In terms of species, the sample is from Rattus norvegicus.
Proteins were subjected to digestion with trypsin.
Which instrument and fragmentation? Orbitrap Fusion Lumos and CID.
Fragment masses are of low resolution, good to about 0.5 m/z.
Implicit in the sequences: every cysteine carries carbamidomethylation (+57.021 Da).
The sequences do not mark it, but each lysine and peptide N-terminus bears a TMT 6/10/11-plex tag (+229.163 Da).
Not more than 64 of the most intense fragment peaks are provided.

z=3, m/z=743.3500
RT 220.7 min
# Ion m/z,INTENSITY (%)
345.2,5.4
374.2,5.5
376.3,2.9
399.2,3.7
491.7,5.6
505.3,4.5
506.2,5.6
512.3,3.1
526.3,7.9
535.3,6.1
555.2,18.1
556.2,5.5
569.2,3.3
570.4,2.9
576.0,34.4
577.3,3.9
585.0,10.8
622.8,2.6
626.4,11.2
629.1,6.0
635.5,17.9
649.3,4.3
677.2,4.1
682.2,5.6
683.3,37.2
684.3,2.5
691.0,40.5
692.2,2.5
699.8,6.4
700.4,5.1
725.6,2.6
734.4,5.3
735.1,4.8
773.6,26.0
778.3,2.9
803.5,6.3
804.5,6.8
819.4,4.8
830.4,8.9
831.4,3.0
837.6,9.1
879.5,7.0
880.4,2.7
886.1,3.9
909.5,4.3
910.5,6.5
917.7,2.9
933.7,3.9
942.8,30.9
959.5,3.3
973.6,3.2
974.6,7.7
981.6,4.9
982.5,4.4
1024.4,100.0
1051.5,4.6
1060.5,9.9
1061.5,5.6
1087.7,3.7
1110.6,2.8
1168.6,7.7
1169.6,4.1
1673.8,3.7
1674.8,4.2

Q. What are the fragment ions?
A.
- 345.2: y2
- 555.2: y4
- 683.3: y5
- 830.4: y6
- 959.5: y7
- 1060.5: y8
- 819.4: b5
- 1168.6: b8
- 585.0: b8^2+
- 635.5: b9^2+
- 699.8: b10^2+
- 773.6: b11^2+
- 1673.8: b12
- 837.6: b12^2+
- 886.1: b13^2+
- 942.8: b14^2+
- 1024.4: b15^2+
- 1051.5: b7-H2O
- 576.0: b8-H2O^2+
- 626.4: b9-H2O^2+
- 691.0: b10-H2O^2+
- 374.2: a2
- 556.2: y4 iso1
- 684.3: y5 iso1
- 831.4: y6 iso1
- 1061.5: y8 iso1
- 1169.6: b8 iso1
- 1674.8: b12 iso1

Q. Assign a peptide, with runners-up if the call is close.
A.
- TACQEYSVTEFQPLYY (confidence 99%)

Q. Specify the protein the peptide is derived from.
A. Phenylalanine-4-hydroxylase (Pah, P04176), residues 372 to 387.

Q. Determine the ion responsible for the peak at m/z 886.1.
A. At m/z 886.1 the ion is b13^2+, which denotes the first 13 residues (TACQEYSVTEFQP), charge 2+.

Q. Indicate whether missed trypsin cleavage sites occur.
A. No, none.

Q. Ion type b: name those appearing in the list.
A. b5, b8, b9, b10, b11, b12, b13, b14 and b15.